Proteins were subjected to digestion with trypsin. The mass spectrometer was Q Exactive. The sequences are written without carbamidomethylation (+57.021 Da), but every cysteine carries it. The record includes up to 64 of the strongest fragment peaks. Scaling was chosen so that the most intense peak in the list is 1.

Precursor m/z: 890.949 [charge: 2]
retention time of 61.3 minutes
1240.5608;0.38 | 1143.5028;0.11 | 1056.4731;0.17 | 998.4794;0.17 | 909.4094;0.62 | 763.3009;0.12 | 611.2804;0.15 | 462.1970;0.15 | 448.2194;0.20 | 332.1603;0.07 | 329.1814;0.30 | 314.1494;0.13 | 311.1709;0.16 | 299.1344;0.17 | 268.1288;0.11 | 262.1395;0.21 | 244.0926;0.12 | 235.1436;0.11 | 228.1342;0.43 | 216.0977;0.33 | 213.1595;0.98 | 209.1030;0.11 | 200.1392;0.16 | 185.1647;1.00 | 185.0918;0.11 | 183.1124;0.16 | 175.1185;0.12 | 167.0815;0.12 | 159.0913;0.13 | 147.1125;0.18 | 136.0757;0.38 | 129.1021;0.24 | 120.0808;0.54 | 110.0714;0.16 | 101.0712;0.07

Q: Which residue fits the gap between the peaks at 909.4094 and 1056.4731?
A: The two peaks differ by 147.0637; this matches phenylalanine (F), residue mass 147.0684.

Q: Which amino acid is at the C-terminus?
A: Residue: lysine (K).

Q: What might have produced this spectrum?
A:
- LVLNTPSFPSNYWDK: 0.99

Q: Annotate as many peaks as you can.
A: 185.1647: a2, 213.1595: b2, 909.4094: y7, 120.0808: F immonium, 228.1342: int. LN, 1240.5608: y10, 136.0757: Y immonium, 216.0977: int. NT, 329.1814: int. LNT, 129.1021: y1-18, 262.1395: y2, 448.2194: y3, 147.1125: y1, 299.1344: int. PSN, 1056.4731: y8, 311.1709: int. LNT-18, 200.1392: int. LN-28, 462.1970: int. PSNY, 611.2804: y4, 159.0913: W immonium, 314.1494: int. PSF-18, 763.3009: int. PSNYWD, 167.0815: int. PS-18, 1143.5028: y9, 185.0918: int. PS, 332.1603: int. PSF

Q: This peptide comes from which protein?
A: Ryanodine receptor 1 (Ryr1, E9PZQ0), residues 4702 to 4716.

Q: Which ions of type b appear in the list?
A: b2.